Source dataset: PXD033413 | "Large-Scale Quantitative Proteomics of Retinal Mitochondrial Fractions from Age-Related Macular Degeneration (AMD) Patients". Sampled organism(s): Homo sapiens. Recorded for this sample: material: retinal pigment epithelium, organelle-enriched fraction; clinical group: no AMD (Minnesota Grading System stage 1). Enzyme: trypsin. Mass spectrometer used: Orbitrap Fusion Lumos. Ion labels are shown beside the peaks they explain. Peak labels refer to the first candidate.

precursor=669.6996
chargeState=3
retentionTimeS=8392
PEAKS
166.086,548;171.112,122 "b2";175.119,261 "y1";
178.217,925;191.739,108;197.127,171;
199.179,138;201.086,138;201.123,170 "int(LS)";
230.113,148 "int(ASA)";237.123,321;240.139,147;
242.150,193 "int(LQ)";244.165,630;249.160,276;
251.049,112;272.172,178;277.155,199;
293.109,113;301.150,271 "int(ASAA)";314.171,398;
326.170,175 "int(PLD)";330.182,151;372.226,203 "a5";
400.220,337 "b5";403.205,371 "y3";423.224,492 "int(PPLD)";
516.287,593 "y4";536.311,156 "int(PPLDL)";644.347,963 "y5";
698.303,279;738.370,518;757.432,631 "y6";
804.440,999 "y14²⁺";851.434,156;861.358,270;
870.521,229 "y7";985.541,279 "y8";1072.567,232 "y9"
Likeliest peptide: VASAAPPLDLSDLLQLNNR (firm, 99%)
Modifications: none
Molecular formula: C87H147N25O29
Theoretical neutral mass: 2006.0797 Da
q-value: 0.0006
Protein: Inositol polyphosphate 5-phosphatase K (INPP5K, Q9BT40)
Location: 23-41
Protein's organism: Homo sapiens
Cleavage: one end was not made by the enzyme
Order taken from the database: V1-A2, S3-A5, P6-L10